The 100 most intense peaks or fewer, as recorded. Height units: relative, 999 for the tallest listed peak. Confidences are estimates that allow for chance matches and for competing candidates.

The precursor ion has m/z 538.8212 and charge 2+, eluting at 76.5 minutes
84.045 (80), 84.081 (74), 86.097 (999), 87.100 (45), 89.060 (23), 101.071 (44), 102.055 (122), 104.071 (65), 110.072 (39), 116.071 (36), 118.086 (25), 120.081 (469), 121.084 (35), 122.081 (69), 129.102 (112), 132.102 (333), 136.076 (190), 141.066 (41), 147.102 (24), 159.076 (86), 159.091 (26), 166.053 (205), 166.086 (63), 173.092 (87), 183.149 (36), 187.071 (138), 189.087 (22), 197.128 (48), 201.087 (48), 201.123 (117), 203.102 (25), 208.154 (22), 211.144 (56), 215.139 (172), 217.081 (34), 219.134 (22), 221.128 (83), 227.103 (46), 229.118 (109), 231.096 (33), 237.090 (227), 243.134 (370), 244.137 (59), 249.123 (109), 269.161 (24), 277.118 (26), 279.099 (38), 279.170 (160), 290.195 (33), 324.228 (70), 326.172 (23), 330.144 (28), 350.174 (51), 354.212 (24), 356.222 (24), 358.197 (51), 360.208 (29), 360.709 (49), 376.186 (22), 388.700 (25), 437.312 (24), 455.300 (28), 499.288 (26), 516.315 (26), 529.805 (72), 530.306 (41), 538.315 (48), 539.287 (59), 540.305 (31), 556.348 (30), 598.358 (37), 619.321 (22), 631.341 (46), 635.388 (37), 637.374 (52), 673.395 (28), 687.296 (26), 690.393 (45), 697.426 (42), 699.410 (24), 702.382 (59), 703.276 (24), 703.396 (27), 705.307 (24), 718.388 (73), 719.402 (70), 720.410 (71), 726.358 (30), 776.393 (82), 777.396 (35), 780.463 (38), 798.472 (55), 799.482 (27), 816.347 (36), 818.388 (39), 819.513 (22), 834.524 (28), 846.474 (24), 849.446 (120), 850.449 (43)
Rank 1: LEKQVVTFL - high, 99%
Chemical formula: C51H85N11O14
Calculated monoisotopic mass: 1075.6277 Da
Mass error: +0.1 ppm
Backbone bonds with an ion: 6 of 8
Source protein: Tetratricopeptide repeat protein 27 (TTC27, Q6P3X3)
Residues: 70-78
Organism: Homo sapiens
Neutral mass: 1075.628 Da
Residues the ladder does not order: L1-E2, K3-Q4
Fragment ions:
84.05,imm. E-H2O
84.08,imm. K-NH3
86.10,imm. L/I
87.10,imm. L/I isotope
101.07,imm. Q
102.06,imm. E
120.08,imm. F
121.08,imm. F isotope
132.10,y(1)
215.14,a(2)
243.13,b(2)
244.14,b(2) isotope
279.17,y(2)
455.30,internal KQVV
499.29,b(4)
598.36,b(5)
697.43,b(6)
780.46,b(7)-H2O
798.47,b(7)
799.48,b(7) isotope

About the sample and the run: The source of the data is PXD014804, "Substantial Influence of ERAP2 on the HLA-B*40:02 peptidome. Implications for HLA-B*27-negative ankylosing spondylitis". organism=Homo sapiens. Sample details: strain: HMy2.C1R transfected with HLA-B*40:02; material: B lymphoblastoid cells; extract: HLA class I-bound peptides (W6/32 immunoaffinity, acid elution). A protease was not used on the sample before the peptides were measured. The fragmentation method was HCD, and the measurements were made on Q Exactive.